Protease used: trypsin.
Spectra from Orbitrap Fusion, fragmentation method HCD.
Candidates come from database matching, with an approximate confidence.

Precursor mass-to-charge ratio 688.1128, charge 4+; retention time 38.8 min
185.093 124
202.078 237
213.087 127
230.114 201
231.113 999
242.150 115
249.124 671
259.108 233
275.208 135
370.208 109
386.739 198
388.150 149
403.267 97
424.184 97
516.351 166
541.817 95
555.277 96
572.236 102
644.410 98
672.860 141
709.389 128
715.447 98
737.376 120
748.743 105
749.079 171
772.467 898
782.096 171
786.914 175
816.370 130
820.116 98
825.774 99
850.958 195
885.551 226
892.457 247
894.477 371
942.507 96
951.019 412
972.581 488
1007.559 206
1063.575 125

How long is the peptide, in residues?
24 residues in total.

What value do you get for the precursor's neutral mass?
First m/z − 1.00728, then × 4: 2748.422 Da.

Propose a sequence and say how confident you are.
EFETTQLLSKVEDEQSLGAQLQKK (near certain)

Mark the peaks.
275.21 y2, 403.27 y3, 516.35 y4, 644.41 y5, 715.45 y6, 772.47 y7, 386.74 y7^2, 885.55 y8, 972.58 y9, 672.86 y12^2, 737.38 y13^2, 786.91 y14^2, 850.96 y15^2, 894.48 y16^2, 951.02 y17^2, 1007.56 y18^2, 782.10 y21^3, 541.82 y10-18^2, 942.51 y17-17^2, 259.11 b2-18, 388.15 b3-18, 249.12 a2, 230.11 internal TQ, 242.15 internal QL, 370.21 internal QLQ

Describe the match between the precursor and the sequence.
The mass error is +1.4 ppm, as the calculated m/z is 688.1118.

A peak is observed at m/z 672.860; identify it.
m/z 672.860 is identified as y12^2, representing the last 12 residues (DEQSLGAQLQKK), charge 2+.

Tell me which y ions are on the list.
y2, y3, y4, y5, y6, y7, y8, y9, y12, y13, y14, y15, y16, y17, y18 and y21.

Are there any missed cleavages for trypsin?
Yes; the enzyme missed 2, after K10 and K23.